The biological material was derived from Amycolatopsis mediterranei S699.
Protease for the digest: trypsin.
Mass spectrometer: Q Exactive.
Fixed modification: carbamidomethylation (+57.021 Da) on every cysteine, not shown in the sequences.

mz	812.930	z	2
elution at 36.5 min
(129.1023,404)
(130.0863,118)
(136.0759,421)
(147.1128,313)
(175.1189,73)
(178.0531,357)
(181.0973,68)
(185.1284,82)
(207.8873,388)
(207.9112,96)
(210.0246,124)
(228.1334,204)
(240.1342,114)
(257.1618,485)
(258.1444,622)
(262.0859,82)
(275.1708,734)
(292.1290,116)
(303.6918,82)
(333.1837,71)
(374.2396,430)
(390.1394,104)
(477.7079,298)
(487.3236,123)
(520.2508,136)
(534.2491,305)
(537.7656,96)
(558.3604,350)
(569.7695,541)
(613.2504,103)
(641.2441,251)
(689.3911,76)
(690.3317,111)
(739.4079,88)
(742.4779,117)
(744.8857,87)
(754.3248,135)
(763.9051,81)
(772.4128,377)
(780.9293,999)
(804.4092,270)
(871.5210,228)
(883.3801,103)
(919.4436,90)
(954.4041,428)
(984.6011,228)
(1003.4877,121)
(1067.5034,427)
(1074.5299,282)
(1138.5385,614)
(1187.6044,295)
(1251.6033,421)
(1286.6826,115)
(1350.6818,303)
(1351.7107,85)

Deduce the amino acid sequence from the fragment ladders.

At charge 2+, a precursor m/z of 812.930 gives a neutral mass of 1623.845 Da.

Reading from the C-terminal end, the y series starts at water plus a proton (19.018):
y1 147.1128: +128.0950 = K
y2 275.1708: +128.0580 = Q
y3 374.2396: +99.0688 = V
y4 487.3236: +113.0840 = L/I
y5 558.3604: +71.0368 = A
y7 742.4779: +184.1175 = a gap consistent with A + L/I
y8 871.5210: +129.0431 = E
y9 984.6011: +113.0801 = L/I
Remainder from the last y ion to MH+: 640.25 = a gap (residues unknown)

b series (read from the N-terminus; start 1.007, a proton):
b2 262.0859: +261.0786 = a gap consistent with C(+57.02) + T, or M(+15.99) + N
b3 390.1394: +128.0535 = Q
b5 641.2441: +251.1047 = a gap consistent with H + N
b6 754.3248: +113.0807 = L/I
b7 883.3801: +129.0553 = E
b8 954.4041: +71.0240 = A
b9 1067.5034: +113.0993 = L/I
b10 1138.5385: +71.0351 = A
b11 1251.6033: +113.0648 = L/I
b12 1350.6818: +99.0785 = V
Difference between MH+ less water and the last b ion: 256.16 = a gap consistent with K + Q

These singly charged ions give only part of the sequence: <261.0786>Q<251.1047>LEALALVQK. L is written for L/I.

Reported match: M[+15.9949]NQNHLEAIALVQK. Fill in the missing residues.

261.0786: M[+15.9949]N, 261.078 by calculation
251.1047: NH, 251.102 by calculation
Its calculated mass is 1623.840 Da, and the precursor gives 1623.845.

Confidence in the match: high, 99%
Explained peaks: 129.1023 -> y_1-H2O+ | 130.0863 -> y_1-NH3+ | 147.1128 -> y_1+ | 185.1284 -> int(AI) | 228.1334 -> int(VQ) | 257.1618 -> y_2-H2O+ | 258.1444 -> y_2-NH3+ | 262.0859 -> b_2+ | 275.1708 -> y_2+ | 374.2396 -> y_3+ | 390.1394 -> b_3+ | 477.7079 -> b_8++ | 487.3236 -> y_4+ | 534.2491 -> b_9++ | 558.3604 -> y_5+ | 569.7695 -> b_10++ | 613.2504 -> a_5+ | 641.2441 -> b_5+ | 690.3317 -> b_6-CH4SO+ | 739.4079 -> y_13++ | 742.4779 -> y_7+ | 754.3248 -> b_6+ | 780.9293 -> p-CH4SO++ | 804.4092 -> p-NH3++ | 871.5210 -> y_8+ | 883.3801 -> b_7+ | 954.4041 -> b_8+ | 984.6011 -> y_9+ | 1003.4877 -> b_9-CH4SO+ | 1067.5034 -> b_9+ | 1074.5299 -> b_10-CH4SO+ | 1138.5385 -> b_10+ | 1251.6033 -> b_11+ | 1286.6826 -> b_12-CH4SO+ | 1350.6818 -> b_12+